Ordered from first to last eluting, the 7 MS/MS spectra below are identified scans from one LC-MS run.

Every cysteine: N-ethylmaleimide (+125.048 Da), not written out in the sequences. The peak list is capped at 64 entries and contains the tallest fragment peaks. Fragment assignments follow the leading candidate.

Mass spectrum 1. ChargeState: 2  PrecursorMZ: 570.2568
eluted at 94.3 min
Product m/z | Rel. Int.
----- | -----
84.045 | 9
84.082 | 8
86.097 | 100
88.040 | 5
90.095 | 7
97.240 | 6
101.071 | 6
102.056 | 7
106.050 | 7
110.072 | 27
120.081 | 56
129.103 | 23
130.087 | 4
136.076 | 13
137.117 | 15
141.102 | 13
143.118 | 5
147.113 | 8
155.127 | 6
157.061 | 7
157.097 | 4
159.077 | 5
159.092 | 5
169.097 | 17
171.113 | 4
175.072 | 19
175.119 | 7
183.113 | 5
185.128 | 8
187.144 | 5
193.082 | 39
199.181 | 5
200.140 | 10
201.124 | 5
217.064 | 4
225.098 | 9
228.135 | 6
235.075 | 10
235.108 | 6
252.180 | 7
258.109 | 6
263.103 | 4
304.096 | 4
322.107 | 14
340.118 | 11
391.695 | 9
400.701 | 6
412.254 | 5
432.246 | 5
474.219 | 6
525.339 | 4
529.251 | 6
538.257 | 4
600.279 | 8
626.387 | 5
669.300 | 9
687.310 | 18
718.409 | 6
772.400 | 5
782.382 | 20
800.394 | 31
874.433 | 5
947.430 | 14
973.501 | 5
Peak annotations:
m/z 106.050: y1+ +S
m/z 193.082: y2+ +S
m/z 340.118: y3+ +M[Oxidation]
m/z 225.098: b2+ +HS
m/z 600.279: b5+ +FLD
m/z 687.310: b6+ +S
m/z 800.394: b7+ +L
m/z 400.701: b7++
m/z 947.430: b8+ +M[Oxidation]
m/z 474.219: b8++
m/z 88.040: y1-H2O+
m/z 175.072: y2-H2O+
m/z 322.107: y3-H2O+
m/z 669.300: b6-H2O+
m/z 782.382: b7-H2O+
m/z 391.695: b7-H2O++
m/z 772.400: a7+
m/z 538.257: prec-CH4SO++
m/z 183.113: int(SL-H2O)
m/z 201.124: int(SL)
m/z 217.064: int(M[Oxidation]S-H2O)
m/z 235.075: int(M[Oxidation]S)
m/z 235.108: int(SF)
m/z 86.097: Imm-L/I
m/z 110.072: Imm-H
m/z 120.081: Imm-F
Likeliest peptide: HSFLDSLM[Oxidation]SS (confidence 99%)

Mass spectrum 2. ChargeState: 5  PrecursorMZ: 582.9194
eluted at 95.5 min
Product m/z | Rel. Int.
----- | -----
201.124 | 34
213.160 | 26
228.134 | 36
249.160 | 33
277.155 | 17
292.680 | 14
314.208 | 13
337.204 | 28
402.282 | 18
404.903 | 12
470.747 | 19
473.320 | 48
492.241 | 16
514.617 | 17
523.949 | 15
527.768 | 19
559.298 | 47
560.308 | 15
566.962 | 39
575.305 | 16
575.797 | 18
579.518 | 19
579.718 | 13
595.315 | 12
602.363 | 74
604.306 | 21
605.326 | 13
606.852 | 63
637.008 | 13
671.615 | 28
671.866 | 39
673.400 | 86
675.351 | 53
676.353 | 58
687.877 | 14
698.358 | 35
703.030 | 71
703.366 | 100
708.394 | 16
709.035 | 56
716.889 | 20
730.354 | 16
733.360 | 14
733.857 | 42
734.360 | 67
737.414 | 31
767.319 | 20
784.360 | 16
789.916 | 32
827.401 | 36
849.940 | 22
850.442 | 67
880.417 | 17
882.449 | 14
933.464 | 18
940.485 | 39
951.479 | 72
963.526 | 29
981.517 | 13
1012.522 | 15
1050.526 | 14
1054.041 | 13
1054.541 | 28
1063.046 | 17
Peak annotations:
m/z 402.282: y3+ +VRK
m/z 473.320: y4+ +A
m/z 602.363: y5+ +E
m/z 673.400: y6+ +A
m/z 337.204: y6++
m/z 606.852: y11++
m/z 404.903: y11+++
m/z 228.134: b3+ +GGL
m/z 716.889: b13++
m/z 523.949: b14+++ +H
m/z 849.940: b15++ +E
m/z 566.962: b15+++
m/z 637.008: b17+++ +PI
m/z 1012.522: b18++ +D
m/z 675.351: b18+++
m/z 1063.046: b19++ +T
m/z 709.035: b19+++
m/z 292.680: y5-H2O++
m/z 1054.041: b19-H2O++
m/z 1054.541: b19-NH3++
m/z 579.518: prec-NH3^5
m/z 579.718: prec-NH3^5 13C
Likeliest peptide: GGLTEHKLHFAQLHEPIDTLAEAVRK (confidence 90%)

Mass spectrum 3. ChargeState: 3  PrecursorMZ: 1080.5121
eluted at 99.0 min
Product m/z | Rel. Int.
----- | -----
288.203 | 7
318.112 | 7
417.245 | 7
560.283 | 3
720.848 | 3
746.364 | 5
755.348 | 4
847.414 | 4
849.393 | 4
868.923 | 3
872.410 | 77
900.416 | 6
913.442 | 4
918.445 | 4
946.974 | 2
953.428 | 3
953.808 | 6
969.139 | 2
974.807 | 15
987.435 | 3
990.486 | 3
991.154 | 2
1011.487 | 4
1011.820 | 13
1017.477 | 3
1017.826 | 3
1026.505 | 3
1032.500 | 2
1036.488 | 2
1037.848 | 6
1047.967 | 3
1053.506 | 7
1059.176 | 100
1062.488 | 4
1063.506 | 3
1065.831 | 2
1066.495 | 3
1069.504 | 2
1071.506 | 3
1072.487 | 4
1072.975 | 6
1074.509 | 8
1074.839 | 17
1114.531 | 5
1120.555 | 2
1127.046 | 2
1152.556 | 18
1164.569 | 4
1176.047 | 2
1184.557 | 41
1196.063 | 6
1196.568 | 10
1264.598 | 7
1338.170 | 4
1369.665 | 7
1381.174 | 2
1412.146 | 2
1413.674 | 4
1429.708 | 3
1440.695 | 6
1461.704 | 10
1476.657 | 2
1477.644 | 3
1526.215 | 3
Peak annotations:
m/z 288.203: y2+ +LR
m/z 417.245: y3+ +E
m/z 872.410: y7+
m/z 987.435: y8+ +D
m/z 1440.695: y13+
m/z 720.848: y13++
m/z 868.923: y16++ +PQA
m/z 946.974: y17++ +R
m/z 1114.531: y20++ +STM[Oxidation]
m/z 1196.063: y21++ +Y
m/z 1264.598: y22++ +H
m/z 1369.665: y24++ +PL
m/z 1461.704: y26++ +PS
m/z 974.807: y26+++
m/z 318.112: b2+ +[Acetyl]-M[Oxidation]Q
m/z 849.393: b7+
m/z 900.416: b15++
m/z 1127.046: b20++
m/z 1184.557: b21++ +D
m/z 1412.146: b25++
m/z 1476.657: b26++ +E
m/z 1011.487: y18-H2O++
m/z 1429.708: y26-CH4SO++
m/z 1176.047: b21-NH3++
m/z 1059.176: prec-CH4SO+++
m/z 1074.509: prec-H2O+++
m/z 1074.839: prec-NH3+++
m/z 1196.568: y21++ 13C
Likeliest peptide: [Acetyl]-M[Oxidation]QPSPLHYSTM[Oxidation]RPQAPGSLVDPNEDELR (confidence 90%)

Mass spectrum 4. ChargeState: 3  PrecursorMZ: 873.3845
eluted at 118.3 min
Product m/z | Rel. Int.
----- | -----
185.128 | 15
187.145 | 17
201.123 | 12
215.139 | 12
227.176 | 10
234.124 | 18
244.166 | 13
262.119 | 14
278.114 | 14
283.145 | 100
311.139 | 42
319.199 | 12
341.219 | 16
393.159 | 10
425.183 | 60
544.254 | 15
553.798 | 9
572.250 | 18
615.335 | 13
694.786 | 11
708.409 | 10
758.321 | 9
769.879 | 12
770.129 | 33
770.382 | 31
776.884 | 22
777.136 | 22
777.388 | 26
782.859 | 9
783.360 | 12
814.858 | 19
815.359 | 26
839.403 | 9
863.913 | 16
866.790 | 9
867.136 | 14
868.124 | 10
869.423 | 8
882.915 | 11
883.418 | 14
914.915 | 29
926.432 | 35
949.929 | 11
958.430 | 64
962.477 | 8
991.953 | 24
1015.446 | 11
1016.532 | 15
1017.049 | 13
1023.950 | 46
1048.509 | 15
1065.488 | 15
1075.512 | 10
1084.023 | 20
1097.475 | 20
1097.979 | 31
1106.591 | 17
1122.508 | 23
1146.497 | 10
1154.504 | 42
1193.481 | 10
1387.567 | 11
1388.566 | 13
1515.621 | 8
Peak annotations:
m/z 319.199: y3+ +TAK
m/z 1193.481: y10+
m/z 1387.567: y12+ +GH
m/z 1515.621: y13+ +Q
m/z 758.321: y13++
m/z 814.858: y14++ +I
m/z 914.915: y16++ +SI
m/z 958.430: y17++ +S
m/z 1023.950: y18++ +M
m/z 1097.475: y19++ +F
m/z 1154.504: y20++ +N
m/z 311.139: b2+ +FY
m/z 425.183: b3+ +N
m/z 572.250: b4+ +F
m/z 201.123: y2-NH3+
m/z 782.859: y14-CH4SO++
m/z 882.915: y16-CH4SO++
m/z 926.432: y17-CH4SO++
m/z 991.953: y18-CH4SO++
m/z 1015.446: y18-NH3++
m/z 1065.488: y19-CH4SO++
m/z 1122.508: y20-CH4SO++
m/z 283.145: a2+
m/z 544.254: a4+
m/z 227.176: int(II)
m/z 234.124: int(NF-CO)
m/z 262.119: int(NF)
m/z 278.114: int(YN)
m/z 393.159: int(NFM)
m/z 783.360: y14-CH4SO++ 13C
m/z 815.359: y14++ 13C
m/z 883.418: y16-CH4SO++ 13C
m/z 1097.979: y19++ 13C
m/z 1388.566: y12+ 13C
Likeliest peptide: FYNFMSSIIQGHNM[Oxidation]SSM[Oxidation]YETAK (confidence 90%)

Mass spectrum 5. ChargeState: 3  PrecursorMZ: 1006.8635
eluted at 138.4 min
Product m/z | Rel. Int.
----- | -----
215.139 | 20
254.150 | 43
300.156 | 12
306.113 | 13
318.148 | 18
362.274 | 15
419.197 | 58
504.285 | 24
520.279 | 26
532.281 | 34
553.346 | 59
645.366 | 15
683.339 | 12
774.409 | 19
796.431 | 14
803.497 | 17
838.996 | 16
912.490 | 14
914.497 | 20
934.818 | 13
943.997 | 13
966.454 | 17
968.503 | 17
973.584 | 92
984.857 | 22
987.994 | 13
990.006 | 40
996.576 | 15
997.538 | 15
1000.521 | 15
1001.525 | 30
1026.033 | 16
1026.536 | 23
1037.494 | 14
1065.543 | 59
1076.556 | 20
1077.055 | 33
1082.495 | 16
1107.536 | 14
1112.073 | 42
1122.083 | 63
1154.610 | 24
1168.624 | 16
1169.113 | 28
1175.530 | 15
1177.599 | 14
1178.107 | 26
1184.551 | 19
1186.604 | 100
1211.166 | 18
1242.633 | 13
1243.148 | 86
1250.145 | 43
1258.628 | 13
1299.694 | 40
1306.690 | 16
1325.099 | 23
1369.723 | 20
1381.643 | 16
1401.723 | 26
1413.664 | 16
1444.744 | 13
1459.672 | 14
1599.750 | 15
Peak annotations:
m/z 997.538: y9+
m/z 1026.033: y18++
m/z 1076.556: y19++ +T
m/z 1112.073: y20++ +A
m/z 1168.624: y21++ +L
m/z 1250.145: y22++ +Y
m/z 1306.690: y23++ +I
m/z 520.279: b4+
m/z 683.339: b5+ +Y
m/z 796.431: b6+ +L
m/z 968.503: b8+ +AT
m/z 1186.604: b21-NH3++
m/z 1242.633: b22-H2O++
m/z 1243.148: b22-NH3++
m/z 254.150: int(PGV)
m/z 1026.536: y18++ 13C
m/z 1077.055: y19++ 13C
Likeliest peptide: YDKIYLATGCSAFRPPIPGVNLENVR (confidence 90%)

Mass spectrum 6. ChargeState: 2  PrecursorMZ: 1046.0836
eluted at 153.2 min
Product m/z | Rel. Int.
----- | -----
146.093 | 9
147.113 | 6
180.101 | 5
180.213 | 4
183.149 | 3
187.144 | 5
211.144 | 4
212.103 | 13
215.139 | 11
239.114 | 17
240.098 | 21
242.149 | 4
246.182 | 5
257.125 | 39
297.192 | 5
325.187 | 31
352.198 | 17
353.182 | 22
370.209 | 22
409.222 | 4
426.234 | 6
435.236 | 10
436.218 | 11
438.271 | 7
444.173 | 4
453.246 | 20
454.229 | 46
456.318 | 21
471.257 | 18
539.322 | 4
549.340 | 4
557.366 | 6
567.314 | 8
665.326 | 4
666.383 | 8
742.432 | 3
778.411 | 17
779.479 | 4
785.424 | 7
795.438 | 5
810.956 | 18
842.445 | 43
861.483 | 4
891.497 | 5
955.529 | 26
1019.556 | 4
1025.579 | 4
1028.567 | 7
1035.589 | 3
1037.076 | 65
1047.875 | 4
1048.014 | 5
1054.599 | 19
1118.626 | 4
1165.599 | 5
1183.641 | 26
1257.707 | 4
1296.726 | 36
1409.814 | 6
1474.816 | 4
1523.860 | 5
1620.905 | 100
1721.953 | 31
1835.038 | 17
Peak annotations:
m/z 147.113: y1+ +K
m/z 246.182: y2+ +V
m/z 456.318: y4+ +PL
m/z 557.366: y5+ +T
m/z 785.424: y6+ +C
m/z 842.445: y7+ +G
m/z 955.529: y8+ +I
m/z 1054.599: y9+ +V
m/z 1183.641: y10+ +E
m/z 1296.726: y11+ +L
m/z 1409.814: y12+ +I
m/z 1523.860: y13+ +N
m/z 1620.905: y14+ +P
m/z 810.956: y14++
m/z 1721.953: y15+ +T
m/z 861.483: y15++
m/z 1835.038: y16+ +I
m/z 257.125: b2+ +QQ
m/z 370.209: b3+ +I
m/z 471.257: b4+ +T
m/z 795.438: b7+ +PNI
m/z 239.114: b2-H2O+
m/z 240.098: b2-NH3+
m/z 352.198: b3-H2O+
m/z 353.182: b3-NH3+
m/z 453.246: b4-H2O+
m/z 454.229: b4-NH3+
m/z 665.326: b6-NH3+
m/z 778.411: b7-NH3+
m/z 891.497: b8-NH3+
m/z 1019.556: b9-H2O+
m/z 1118.626: b10-H2O+
m/z 1037.076: prec-H2O++
m/z 183.149: int(PL-CO)
m/z 187.144: int(IT-CO)
m/z 211.144: int(PL)
m/z 212.103: int(PN)
m/z 215.139: int(IT)
m/z 242.149: int(QI)
m/z 325.187: int(PNI)
m/z 426.234: int(ITPN)
m/z 438.271: int(PNIL)
m/z 567.314: int(PNILE)
m/z 666.383: int(PNILEV)
Likeliest peptide: QQITPNILEVIGCTPLVK (confidence 99%)

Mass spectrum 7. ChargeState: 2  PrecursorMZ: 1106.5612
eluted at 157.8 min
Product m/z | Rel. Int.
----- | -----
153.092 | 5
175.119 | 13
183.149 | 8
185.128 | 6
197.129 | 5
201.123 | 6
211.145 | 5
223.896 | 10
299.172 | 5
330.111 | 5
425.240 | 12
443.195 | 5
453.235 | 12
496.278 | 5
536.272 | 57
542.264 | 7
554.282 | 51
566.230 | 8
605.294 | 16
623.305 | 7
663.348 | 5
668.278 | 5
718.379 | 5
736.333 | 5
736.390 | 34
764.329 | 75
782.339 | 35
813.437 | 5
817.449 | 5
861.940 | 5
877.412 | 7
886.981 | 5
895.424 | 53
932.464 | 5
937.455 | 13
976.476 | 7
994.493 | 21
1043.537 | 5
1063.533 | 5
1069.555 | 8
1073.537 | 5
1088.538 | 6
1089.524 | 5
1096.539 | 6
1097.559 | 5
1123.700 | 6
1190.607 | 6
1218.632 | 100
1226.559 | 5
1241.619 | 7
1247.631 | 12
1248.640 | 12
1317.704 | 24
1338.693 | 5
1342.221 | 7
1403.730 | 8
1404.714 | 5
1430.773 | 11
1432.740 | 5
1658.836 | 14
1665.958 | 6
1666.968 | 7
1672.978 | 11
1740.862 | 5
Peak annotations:
m/z 175.119: y1+ +R
m/z 937.455: y8+
m/z 1218.632: y11+ +LPA
m/z 1317.704: y12+ +V
m/z 1430.773: y13+ +L
m/z 1658.836: y14+ +C
m/z 453.235: b4+
m/z 554.282: b5+ +T
m/z 782.339: b6+ +C
m/z 895.424: b7+ +L
m/z 994.493: b8+ +V
m/z 536.272: b5-H2O+
m/z 764.329: b6-H2O+
m/z 877.412: b7-H2O+
m/z 976.476: b8-H2O+
m/z 197.129: a2+
m/z 425.240: a4+
m/z 1097.559: prec-H2O++
m/z 183.149: int(LP-CO)
m/z 211.145: int(LP)
m/z 330.111: int(TC)
m/z 443.195: int(LTC)
m/z 542.264: int(TCLV)
Likeliest peptide: [Gln->pyro-Glu]-QLDLTCLVLPAGMEQGFLR (confidence 90%)

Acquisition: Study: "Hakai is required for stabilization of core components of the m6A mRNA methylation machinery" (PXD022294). The sample comes from Drosophila melanogaster. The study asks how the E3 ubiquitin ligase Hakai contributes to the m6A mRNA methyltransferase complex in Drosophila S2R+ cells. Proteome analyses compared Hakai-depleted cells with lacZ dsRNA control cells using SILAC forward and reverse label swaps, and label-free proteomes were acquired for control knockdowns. Sample details: strain: S2R+; material: cells; silac mix: Hakai knockdown (heavy) vs lacZ control knockdown (light), forward. The proteins underwent trypsin digestion. The spectra come from Q Exactive Plus, and fragmentation was by HCD.